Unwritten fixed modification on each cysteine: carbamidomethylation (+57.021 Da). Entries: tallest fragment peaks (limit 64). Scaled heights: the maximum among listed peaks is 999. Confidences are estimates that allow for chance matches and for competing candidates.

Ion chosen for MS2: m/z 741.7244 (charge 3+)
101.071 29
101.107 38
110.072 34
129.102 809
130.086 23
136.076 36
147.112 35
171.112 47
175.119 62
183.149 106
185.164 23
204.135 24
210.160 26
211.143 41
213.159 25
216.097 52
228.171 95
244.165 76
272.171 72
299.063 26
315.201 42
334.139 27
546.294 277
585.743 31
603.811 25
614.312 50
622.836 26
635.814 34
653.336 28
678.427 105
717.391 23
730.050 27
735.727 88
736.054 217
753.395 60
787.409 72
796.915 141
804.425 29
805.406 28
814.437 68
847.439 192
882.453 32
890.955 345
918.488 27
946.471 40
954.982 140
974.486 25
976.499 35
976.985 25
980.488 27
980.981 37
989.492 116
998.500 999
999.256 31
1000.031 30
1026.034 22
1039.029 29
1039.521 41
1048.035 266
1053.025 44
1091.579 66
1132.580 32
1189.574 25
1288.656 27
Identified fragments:
| m/z | ion |
|---|---|
| 175.119 | y1 +R |
| 272.171 | y2 +P |
| 804.425 | y7 |
| 1091.579 | y10 +TSV |
| 546.294 | y10 2+ |
| 603.811 | y11 2+ +D |
| 653.336 | y12 2+ +V |
| 753.395 | y14 2+ +SL |
| 796.915 | y15 2+ +S |
| 847.439 | y16 2+ +T |
| 890.955 | y17 2+ +S |
| 954.982 | y18 2+ +Q |
| 998.500 | y19 2+ +S |
| 1048.035 | y20 2+ +V |
| 228.171 | b2 +KV |
| 315.201 | b3 +S |
| 805.406 | b8 |
| 918.488 | b9 +L |
| 1132.580 | b11 +VD |
| 976.499 | b19 2+ |
| 1189.574 | y11-NH3 |
| 1288.656 | y12-NH3 |
| 946.471 | y18-NH3 2+ |
| 989.492 | y19-H2O 2+ |
| 1039.029 | y20-H2O 2+ |
| 1039.521 | y20-NH3 2+ |
| 210.160 | b2-H2O |
| 211.143 | b2-NH3 |
| 614.312 | b6-NH3 |
| 101.107 | a1 |
| 735.727 | precursor-H2O 3+ |
| 736.054 | precursor-NH3 3+ |
| 185.164 | int. LV-CO |
| 213.159 | int. LV |
| 216.097 | int. SQ |
| 101.071 | Imm-Q |
Plausible peptides: {"KVSQSTSSLVDTSVSTTSRPR": "very high"}
Molecular formula: C90H159N29O36; Theoretical neutral mass: 2222.1503 Da; Mass error: +0.5 ppm; Explained intensity: 67%; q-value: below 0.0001; From protein: Patatin-like phospholipase domain-containing protein 6 (Pnpla6, Q3TRM4); Taxon: Mus musculus; Residues whose order the peaks leave open: T12-V14, S15-R19

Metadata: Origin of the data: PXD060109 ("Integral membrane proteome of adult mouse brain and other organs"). The analysed material came from Mus musculus. Sample details: genotype: wild type; material: kidney; extract: integral membrane fraction (carbonate-extracted); time: adult. Proteins were cut into peptides with trypsin.